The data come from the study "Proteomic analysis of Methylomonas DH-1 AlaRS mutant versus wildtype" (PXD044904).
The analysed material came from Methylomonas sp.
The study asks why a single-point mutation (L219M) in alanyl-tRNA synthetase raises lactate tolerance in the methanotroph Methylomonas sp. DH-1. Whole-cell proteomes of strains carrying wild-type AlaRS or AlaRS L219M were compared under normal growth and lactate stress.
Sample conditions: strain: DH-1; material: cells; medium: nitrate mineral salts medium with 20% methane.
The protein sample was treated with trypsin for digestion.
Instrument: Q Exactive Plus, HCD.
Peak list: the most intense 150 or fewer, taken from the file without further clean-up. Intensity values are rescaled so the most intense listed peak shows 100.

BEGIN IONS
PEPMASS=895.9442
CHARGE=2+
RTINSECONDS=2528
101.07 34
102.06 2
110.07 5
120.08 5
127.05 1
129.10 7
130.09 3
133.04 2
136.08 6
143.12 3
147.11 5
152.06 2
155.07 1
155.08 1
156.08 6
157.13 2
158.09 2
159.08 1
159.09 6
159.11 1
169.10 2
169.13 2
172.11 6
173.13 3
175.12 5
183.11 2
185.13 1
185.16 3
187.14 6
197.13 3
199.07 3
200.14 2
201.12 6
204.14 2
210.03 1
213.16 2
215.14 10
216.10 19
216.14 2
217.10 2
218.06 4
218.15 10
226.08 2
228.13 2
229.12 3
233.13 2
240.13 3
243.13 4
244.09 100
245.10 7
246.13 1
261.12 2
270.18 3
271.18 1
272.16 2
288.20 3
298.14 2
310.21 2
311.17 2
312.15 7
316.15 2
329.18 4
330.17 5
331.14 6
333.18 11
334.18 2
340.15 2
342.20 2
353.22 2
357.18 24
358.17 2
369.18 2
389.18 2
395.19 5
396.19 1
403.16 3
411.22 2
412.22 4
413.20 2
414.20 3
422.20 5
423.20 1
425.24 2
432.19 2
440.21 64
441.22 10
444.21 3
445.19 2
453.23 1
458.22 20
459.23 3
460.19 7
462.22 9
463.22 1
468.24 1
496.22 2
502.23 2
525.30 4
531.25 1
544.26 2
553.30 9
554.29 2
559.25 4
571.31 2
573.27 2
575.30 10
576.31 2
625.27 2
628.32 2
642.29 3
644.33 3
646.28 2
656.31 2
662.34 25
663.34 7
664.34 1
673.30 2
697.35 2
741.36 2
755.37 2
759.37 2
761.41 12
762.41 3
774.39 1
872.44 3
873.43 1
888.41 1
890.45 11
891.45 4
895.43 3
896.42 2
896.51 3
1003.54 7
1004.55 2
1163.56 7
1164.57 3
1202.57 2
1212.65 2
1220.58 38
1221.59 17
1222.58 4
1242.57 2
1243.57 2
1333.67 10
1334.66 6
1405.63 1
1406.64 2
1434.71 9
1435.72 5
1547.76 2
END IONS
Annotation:
| m/z | ion |
|---|---|
| 147.11 | y1+ +K |
| 218.15 | y2+ +A |
| 333.18 | y3+ +D |
| 462.22 | y4+ +E |
| 575.30 | y5+ +L |
| 662.34 | y6+ +S |
| 761.41 | y7+ +V |
| 890.45 | y8+ +E |
| 1003.54 | y9+ +I |
| 1163.56 | y10+ +C(+57.02) |
| 1220.58 | y11+ +G |
| 1333.67 | y12+ +I |
| 1434.71 | y13+ +T |
| 244.09 | b2+ +(+57.02)-AD |
| 357.18 | b3+ +L |
| 458.22 | b4+ +T |
| 571.31 | b5+ +I |
| 628.32 | b6+ +G |
| 129.10 | y1-H2O+ |
| 130.09 | y1-NH3+ |
| 200.14 | y2-H2O+ |
| 201.12 | y2-NH3+ |
| 316.15 | y3-NH3+ |
| 444.21 | y4-H2O+ |
| 445.19 | y4-NH3+ |
| 644.33 | y6-H2O+ |
| 872.44 | y8-H2O+ |
| 1202.57 | y11-H2O+ |
| 226.08 | b2-H2O+ |
| 440.21 | b4-H2O+ |
| 553.30 | b5-H2O+ |
| 101.07 | a1+ |
| 216.10 | a2+ |
| 329.18 | a3+ |
| 187.14 | int. LT-CO |
| 197.13 | int. LT-H2O |
| 215.14 | int. LT |
| 218.06 | int. GC(+57.02) |
| 229.12 | int. DL |
| 243.13 | int. IE |
| 272.16 | int. TIG |
| 312.15 | int. DLT-H2O |
| 330.17 | int. DLT |
| 331.14 | int. IGC(+57.02) |
| 342.20 | int. IEV |
| 403.16 | int. C(+57.02)IE |
| 432.19 | int. TIGC(+57.02) |
| 460.19 | int. GC(+57.02)IE |
| 102.06 | imm(E) |
| 133.04 | imm(C(cam)) |
| 217.10 | a2+ iso1 |
| 245.10 | b2+ iso1 |
| 334.18 | y3+ iso1 |
| 441.22 | b4-H2O+ iso1 |
| 459.23 | b4+ iso1 |
| 463.22 | y4+ iso1 |
| 663.34 | y6+ iso1 |
| 664.34 | y6+ iso2 |
| 762.41 | y7+ iso1 |
| 873.43 | y8-H2O+ iso1 |
| 891.45 | y8+ iso1 |
| 1164.57 | y10+ iso1 |
| 1221.59 | y11+ iso1 |
| 1222.58 | y11+ iso2 |
| 1334.66 | y12+ iso1 |
| 1435.72 | y13+ iso1 |
Best candidate: (+57.02)-ADLTIGC(+57.02)IEVSLEDAK - 70%; none of these - 30%